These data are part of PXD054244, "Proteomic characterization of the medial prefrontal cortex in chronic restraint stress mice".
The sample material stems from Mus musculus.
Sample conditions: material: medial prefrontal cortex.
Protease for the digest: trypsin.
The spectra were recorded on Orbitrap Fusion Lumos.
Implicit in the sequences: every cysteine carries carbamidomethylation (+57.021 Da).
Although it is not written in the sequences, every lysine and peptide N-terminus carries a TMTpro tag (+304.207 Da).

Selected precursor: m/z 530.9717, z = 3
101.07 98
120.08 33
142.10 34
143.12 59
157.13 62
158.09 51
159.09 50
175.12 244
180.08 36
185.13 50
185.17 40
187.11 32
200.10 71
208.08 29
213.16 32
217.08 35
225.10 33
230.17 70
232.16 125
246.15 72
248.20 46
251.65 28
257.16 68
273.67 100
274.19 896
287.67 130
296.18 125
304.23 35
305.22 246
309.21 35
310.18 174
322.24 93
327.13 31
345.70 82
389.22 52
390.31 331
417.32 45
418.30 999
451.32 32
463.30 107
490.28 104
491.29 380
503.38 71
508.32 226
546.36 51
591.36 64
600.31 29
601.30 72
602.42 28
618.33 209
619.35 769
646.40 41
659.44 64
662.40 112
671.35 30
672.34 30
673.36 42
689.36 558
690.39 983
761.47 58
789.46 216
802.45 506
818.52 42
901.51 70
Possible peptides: {"WQAVLAQTDVR": "99%"}
Calculated monoisotopic mass: 1589.8850 Da; Precursor error: +5.2 ppm; Bonds covered: 9 of 10; Protein match: Plectin (Plec, Q9QXS1); Protein's organism: Mus musculus; Precursor neutral mass: 1589.893 Da; Order not shown by the fragments: Q7-T8
Peak labels: 101.07 (Q immonium), 157.13 (internal LA-CO), 158.09 (y1-NH3), 159.09 (W immonium), 175.12 (y1), 185.13 (internal LA), 185.17 (internal VL-CO), 200.10 (internal QA), 213.16 (internal VL), 217.08 (internal TD), 257.16 (y2-NH3), 274.19 (y2), 305.22 (cleaved tag), 389.22 (y3), 463.30 (a1), 491.29 (b1), 591.36 (a2), 600.31 (y5-H2O), 601.30 (y5-NH3), 618.33 (y5), 619.35 (b2), 671.35 (y6-H2O), 672.34 (y6-NH3), 673.36 (b3-NH3), 689.36 (y6), 690.39 (b3), 761.47 (a4), 789.46 (b4), 802.45 (y7), 901.51 (y8)